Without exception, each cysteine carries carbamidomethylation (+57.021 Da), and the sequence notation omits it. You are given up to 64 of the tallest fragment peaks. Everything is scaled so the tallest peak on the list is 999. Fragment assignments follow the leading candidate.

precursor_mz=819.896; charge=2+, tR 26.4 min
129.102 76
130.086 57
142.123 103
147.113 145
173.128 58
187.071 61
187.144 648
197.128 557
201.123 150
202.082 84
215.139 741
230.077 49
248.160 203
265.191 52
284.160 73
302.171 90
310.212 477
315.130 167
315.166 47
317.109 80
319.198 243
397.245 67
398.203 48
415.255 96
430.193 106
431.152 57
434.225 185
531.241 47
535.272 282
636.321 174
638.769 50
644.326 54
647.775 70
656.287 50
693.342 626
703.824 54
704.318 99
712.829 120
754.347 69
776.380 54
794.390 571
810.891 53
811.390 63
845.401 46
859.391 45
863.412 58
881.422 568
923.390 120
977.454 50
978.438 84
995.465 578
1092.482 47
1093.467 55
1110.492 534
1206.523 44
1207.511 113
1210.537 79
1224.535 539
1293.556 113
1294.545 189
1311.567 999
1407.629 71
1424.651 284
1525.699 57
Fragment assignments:
1311.567  y13
215.139  b2
187.144  a2
693.342  y7
995.465  y10
794.390  y8
881.422  y9
197.128  b2-18
1224.535  y12
1110.492  y11
310.212  b3-18
1424.651  y14
535.272  y5
319.198  y3
248.160  y2
1294.545  y13-17
434.225  y4
636.321  y6
201.123  internal LS
147.113  y1
712.829  y14^2
1207.511  y12-17
1293.556  y13-18
430.193  internal LSND
704.318  y14-17^2
415.255  b4
302.171  y3-17
978.438  y10-17
202.082  internal SN
317.109  internal SND
129.102  y1-18
1407.629  y14-17
647.775  y13-17^2
754.347  y15-18^2
397.245  b4-18
811.390  p-17^2
187.071  internal DA
863.412  y9-18
173.128  internal LS-28
431.152  internal SNDN
1525.699  y15
130.086  y1-17
1093.467  y11-17
703.824  y14-18^2
644.326  b6
776.380  y8-18
810.891  p-18^2
977.454  y10-18
656.287  y13^2
230.077  internal ND
1092.482  y11-18
315.166  internal LSN
845.401  b8
1206.523  y12-18
First choice: ITLSNDNSTGTTDATK
Confidence: 99%
Mods: none | Matched intensity: 93% | Backbone bonds with an ion: 15 of 15 | Neutral mass: 1637.777 Da

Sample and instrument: The study's record names Sulfurospirillum multivorans and Sulfurospirillum cavolei NBRC 109482. Recorded for this sample: material: cells; extract: crude extract, short SDS gel cleanup. Cleaved with trypsin. For these measurements the instrument was Orbitrap Fusion and fragmentation was done by HCD.